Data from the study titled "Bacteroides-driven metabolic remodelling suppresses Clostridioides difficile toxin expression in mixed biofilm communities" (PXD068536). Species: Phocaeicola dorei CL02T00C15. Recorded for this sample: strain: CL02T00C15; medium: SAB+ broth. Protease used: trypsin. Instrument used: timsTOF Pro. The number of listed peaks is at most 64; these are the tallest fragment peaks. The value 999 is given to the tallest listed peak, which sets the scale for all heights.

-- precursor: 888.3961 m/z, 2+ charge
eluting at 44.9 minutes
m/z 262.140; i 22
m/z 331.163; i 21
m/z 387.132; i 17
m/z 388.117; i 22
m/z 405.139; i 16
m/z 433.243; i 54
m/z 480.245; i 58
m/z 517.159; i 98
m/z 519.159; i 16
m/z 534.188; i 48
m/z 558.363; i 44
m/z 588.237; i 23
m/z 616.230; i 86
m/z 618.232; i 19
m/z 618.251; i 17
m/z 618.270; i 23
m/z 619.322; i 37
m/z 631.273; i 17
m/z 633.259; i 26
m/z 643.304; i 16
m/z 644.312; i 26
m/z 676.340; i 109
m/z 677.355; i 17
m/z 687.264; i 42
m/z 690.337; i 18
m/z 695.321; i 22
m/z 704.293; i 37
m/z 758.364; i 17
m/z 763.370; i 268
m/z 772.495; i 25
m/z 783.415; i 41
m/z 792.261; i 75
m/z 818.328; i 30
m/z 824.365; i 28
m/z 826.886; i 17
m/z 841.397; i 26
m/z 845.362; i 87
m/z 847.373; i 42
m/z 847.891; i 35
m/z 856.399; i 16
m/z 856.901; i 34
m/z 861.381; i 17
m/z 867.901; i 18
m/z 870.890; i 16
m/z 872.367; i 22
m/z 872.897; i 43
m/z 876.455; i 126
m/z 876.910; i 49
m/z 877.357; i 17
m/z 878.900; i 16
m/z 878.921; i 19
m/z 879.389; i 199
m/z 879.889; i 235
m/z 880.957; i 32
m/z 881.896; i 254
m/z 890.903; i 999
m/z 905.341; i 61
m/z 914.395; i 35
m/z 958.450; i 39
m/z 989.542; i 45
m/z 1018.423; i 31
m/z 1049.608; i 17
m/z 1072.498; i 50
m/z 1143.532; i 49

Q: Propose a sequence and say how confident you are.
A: QM[Oxidation]EEVANISDYFADK
Confidence in the match: 0.99

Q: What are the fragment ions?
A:
* 879.89 = p-NH3++
* 879.39 = p-H2O++
* 517.16 = b4-NH3
* 845.36 = y7
* 616.23 = b5-NH3
* 480.25 = y4
* 1072.50 = y9
* 1143.53 = y10
* 534.19 = b4
* 687.26 = b6-NH3
* 958.45 = y8
* 704.29 = b6
* 914.40 = b8-NH3
* 818.33 = b7
* 824.37 = y14++
* 633.26 = b5
* 388.12 = b3-NH3
* 262.14 = y2
* 387.13 = b3-H2O
* 643.30 = y5
* 856.40 = p-CH4SO++
* 405.14 = b3